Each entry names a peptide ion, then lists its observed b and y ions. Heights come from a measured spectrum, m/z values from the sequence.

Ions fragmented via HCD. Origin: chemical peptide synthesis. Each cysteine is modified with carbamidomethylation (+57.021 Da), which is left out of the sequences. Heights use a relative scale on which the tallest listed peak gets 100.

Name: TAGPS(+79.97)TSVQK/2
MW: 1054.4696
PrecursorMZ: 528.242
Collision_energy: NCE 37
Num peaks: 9
147.1128 100 y1
173.0921 98 b2
275.1714 37 y2
374.2398 18 y3
413.6890 80 y7²⁺
442.1997 33 y8²⁺
461.2718 51 y4
562.3195 57 y5
883.3921 37 y8

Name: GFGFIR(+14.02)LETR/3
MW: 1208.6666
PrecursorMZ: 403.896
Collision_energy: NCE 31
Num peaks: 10
175.1190 6 y1
205.0972 8 b2
262.1186 1 b3
276.1666 21 y2
344.7086 1 y5²⁺
401.2507 6 y6²⁺
405.2092 2 y3
474.7849 7 y7²⁺
503.2956 100 y8²⁺
518.2933 6 y4

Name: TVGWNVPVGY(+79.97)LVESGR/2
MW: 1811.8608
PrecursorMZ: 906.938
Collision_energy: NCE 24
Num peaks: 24
201.1234 1 b2
232.1404 1 y2
258.1448 1 b3
319.1725 4 y3
444.2242 4 b4
448.2150 5 y4
547.2834 2 y5
558.2671 6 b5
578.7736 5 y10²⁺
628.3077 2 y11²⁺
657.3355 21 b6
660.3675 2 y6
778.3689 3 y13²⁺
806.8796 11 y14²⁺
853.4567 2 b8
903.3972 1 y7
960.4186 8 y8
1059.4871 2 y9
1156.5398 100 y10
1255.6083 9 y11
1365.6603 1 b12
1369.6511 10 y12
1494.7029 1 b13
1612.7520 1 y14

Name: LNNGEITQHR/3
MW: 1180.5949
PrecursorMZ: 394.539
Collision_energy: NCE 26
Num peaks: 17
156.5926 2 y2²⁺
175.1190 20 y1
228.1343 26 b2
271.1457 11 y4²⁺
312.1779 31 y2
327.6877 17 y5²⁺
342.1772 2 b3
392.2090 5 y6²⁺
420.7198 35 y7²⁺
440.2365 35 y3
477.7412 50 y8²⁺
528.2413 7 b5
534.7627 60 y9²⁺
541.2841 100 y4
654.3682 57 y5
783.4108 14 y6
840.4323 27 y7

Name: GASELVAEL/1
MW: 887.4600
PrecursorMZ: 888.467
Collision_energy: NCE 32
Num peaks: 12
129.0659 9 b2
132.1019 2 y1
216.0979 34 b3
261.1445 11 y2
332.1816 9 y3
345.1405 88 b4
431.2500 6 y4
458.2245 100 b5
544.3341 2 y5
557.2930 28 b6
628.3301 12 b7
757.3727 5 b8

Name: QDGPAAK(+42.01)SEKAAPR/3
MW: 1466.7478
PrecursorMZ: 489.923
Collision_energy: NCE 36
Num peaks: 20
175.1190 11 y1
244.0928 8 b2
271.6741 7 y5²⁺
272.1717 26 y2
301.1143 2 b3
343.2088 28 y3
379.7114 12 y7²⁺
414.2459 69 y4
464.7642 55 y8²⁺
500.2827 72 y9²⁺
535.8013 68 y10²⁺
542.3409 43 y5
584.3276 28 y11²⁺
612.8384 23 y12²⁺
670.3519 4 y13²⁺
671.3835 31 y6
758.4155 100 y7
928.5211 25 y8
999.5582 18 y9
1070.5953 11 y10

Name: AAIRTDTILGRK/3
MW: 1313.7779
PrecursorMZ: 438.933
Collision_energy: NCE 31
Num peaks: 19
143.0815 9 b2
237.1634 19 y4²⁺
293.7054 5 y5²⁺
314.6743 3 b6²⁺
344.2292 3 y6²⁺
360.2354 45 y3
365.1981 6 b7²⁺
412.2667 2 b4
473.3195 100 y4
513.3143 1 b5
530.3171 7 y9²⁺
586.4035 12 y5
586.8591 52 y10²⁺
622.3777 36 y11²⁺
628.3413 29 b6
687.4512 4 y6
729.3890 62 b7
842.4730 18 b8
903.5258 1 y8

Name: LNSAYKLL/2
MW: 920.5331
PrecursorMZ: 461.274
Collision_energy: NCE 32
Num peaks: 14
132.1019 46 y1
228.1343 100 b2
245.1860 22 y2
315.1663 17 b3
373.2809 87 y3
386.2034 5 b4
395.7265 17 b7²⁺
536.3442 67 y4
549.2667 3 b5
607.3813 22 y5
677.3617 42 b6
694.4134 52 y6
790.4457 22 b7
808.4564 41 y7

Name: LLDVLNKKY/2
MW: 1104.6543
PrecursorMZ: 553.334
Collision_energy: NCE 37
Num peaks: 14
182.0812 26 y1
227.1754 72 b2
310.1761 74 y2
342.2024 100 b3
382.7369 8 y6²⁺
438.2711 54 y3
440.2504 16 y7²⁺
441.2708 13 b4
496.7924 16 y8²⁺
552.3140 45 y4
665.3981 52 y5
764.4665 29 y6
879.4935 80 y7
992.5775 20 y8

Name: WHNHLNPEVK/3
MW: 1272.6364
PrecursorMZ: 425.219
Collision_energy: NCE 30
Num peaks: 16
147.1128 100 y1
236.6419 22 y4²⁺
246.1812 67 y2
288.1273 10 b4²⁺
324.1455 19 b2
344.6693 11 b5²⁺
401.6908 25 b6²⁺
438.1884 13 b3
450.2172 16 b7²⁺
472.2766 64 y4
475.7563 14 y8²⁺
544.2858 35 y9²⁺
575.2473 14 b4
586.3195 32 y5
699.4036 14 y6
802.3743 22 b6

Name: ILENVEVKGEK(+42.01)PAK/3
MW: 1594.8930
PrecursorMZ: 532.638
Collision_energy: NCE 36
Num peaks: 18
147.1128 47 y1
218.1499 16 y2
227.1754 26 b2
315.2027 98 y3
400.2372 14 y7²⁺
449.7715 4 y8²⁺
514.2928 11 y9²⁺
563.8270 16 y10²⁺
614.3508 5 y5
620.8484 28 y11²⁺
671.3723 100 y6
685.3698 49 y12²⁺
741.9117 39 y13²⁺
799.4672 77 y7
898.5356 50 y8
1027.5782 64 y9
1126.6466 11 y10
1240.6896 12 y11

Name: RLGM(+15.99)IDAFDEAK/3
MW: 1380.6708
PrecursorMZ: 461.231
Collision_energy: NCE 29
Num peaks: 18
147.1128 14 y1
218.1499 21 y2
237.6283 25 b4²⁺
270.1924 3 b2
294.1703 2 b5²⁺
305.1476 2 y5²⁺
327.2139 35 b3
347.1925 8 y3
351.6838 7 b6²⁺
462.2195 32 y4
474.2493 100 b4
587.3334 18 b5
609.2878 33 y5
680.3250 47 y6
702.3604 22 b6
773.3975 9 b7
795.3519 38 y7
908.4360 5 y8

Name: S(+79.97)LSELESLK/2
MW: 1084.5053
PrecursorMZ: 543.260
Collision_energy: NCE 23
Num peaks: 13
147.1128 10 y1
260.1969 4 y2
281.0897 32 b2
347.2289 18 y3
368.1217 12 b3
403.2187 5 y7²⁺
476.2715 21 y4
497.1643 5 b4
589.3555 28 y5
610.2484 3 b5
718.3981 34 y6
739.2910 2 b6
805.4302 100 y7

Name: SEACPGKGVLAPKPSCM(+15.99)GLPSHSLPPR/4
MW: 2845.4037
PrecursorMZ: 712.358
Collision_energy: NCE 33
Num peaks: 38
175.1190 19 y1
217.0819 49 b2
272.1717 3 y2
288.1190 34 b3
353.7034 13 y6²⁺
354.2014 7 y10³⁺
369.2245 44 y3
397.2194 4 y7²⁺
445.7458 22 y8²⁺
448.1497 10 b4
482.3085 14 y4
517.9184 8 y14³⁺
569.3406 42 y5
592.9677 4 y16³⁺
604.3162 2 y11²⁺
654.3414 3 y18³⁺
685.3338 6 b20³⁺
706.3995 16 y6
727.8476 4 y13²⁺
776.3740 29 y14²⁺
787.3403 9 b8
793.4315 10 y7
800.4277 11 y23³⁺
840.4214 7 y15²⁺
877.4503 4 y25³⁺
886.4088 12 b9
888.9478 14 y16²⁺
890.4843 100 y8
922.4286 15 b18²⁺
924.4664 6 y17²⁺
981.0084 4 y18²⁺
999.4928 9 b10
1003.5684 4 y9
1059.0533 6 y20²⁺
1060.5898 10 y10
1070.5299 11 b11
1295.6776 3 b13
1551.7406 3 y14